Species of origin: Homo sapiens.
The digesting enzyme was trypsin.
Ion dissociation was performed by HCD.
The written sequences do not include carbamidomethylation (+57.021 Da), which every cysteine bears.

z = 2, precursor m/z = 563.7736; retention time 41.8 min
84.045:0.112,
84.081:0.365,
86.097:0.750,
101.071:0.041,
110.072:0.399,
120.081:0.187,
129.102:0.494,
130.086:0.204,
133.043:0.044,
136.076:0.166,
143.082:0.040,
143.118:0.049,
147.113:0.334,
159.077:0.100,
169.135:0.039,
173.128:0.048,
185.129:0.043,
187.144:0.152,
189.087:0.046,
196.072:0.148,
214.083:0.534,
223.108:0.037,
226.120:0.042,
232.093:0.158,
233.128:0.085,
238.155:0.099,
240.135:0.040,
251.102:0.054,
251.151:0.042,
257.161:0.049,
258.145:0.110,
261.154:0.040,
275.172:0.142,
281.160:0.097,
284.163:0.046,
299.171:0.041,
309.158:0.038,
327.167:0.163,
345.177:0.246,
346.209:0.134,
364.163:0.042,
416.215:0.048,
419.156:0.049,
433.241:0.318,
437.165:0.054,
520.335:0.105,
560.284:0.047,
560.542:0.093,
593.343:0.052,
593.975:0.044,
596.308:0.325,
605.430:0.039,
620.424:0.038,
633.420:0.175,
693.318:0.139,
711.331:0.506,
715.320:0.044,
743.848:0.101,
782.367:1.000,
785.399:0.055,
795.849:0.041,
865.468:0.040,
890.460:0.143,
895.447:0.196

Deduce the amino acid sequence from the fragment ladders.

From precursor m/z 563.7736 and charge 2+, the neutral mass comes to 1125.533 Da.

Starting from water plus a proton (19.018), the y series reads from the C-terminus:
y1 147.113: +128.095 = K
y2 275.172: +128.059 = Q
y3 346.209: +71.037 = A
y4 433.241: +87.032 = S
y5 596.308: +163.067 = Y
y6 711.331: +115.023 = D
y7 782.367: +71.036 = A
y8 895.447: +113.080 = L/I
The whole peptide (MH+) lies 231.09 above the last y ion, matching an unresolved gap

b series, read from the N-terminus, beginning at a proton (1.007):
b2 232.093: +231.086 = a gap, perhaps A + C(+57.02)
b3 345.177: +113.084 = L/I
b4 416.215: +71.038 = A

From these steps alone: [231.086 Da]LADYSAQK. L is written for L/I.

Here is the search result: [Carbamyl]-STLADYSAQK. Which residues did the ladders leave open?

231.086: [Carbamyl]-ST, 231.086 by calculation
Calculated mass 1125.530 Da; observed 1125.533 Da.

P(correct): 0.99
Peaks accounted for: immonium Q-NH3 at 84.045; immonium K-NH3 at 84.081; immonium L/I at 86.097; immonium Q at 101.071; y1-H2O at 129.102; y1-NH3 at 130.086; immonium Y at 136.076; y1 at 147.113; SA internal at 159.077; LA internal at 185.129; b2-H2O at 214.083; YS-CO internal at 223.108; b2 at 232.093; YS internal at 251.102; y2-H2O at 257.161; y2-NH3 at 258.145; y2 at 275.172; b3-H2O at 327.167; b3 at 345.177; y3 at 346.209; b4 at 416.215; y4 at 433.241; ADYS internal at 437.165; y5 at 596.308; y6-H2O at 693.318; y6 at 711.331; y7 at 782.367; y8 at 895.447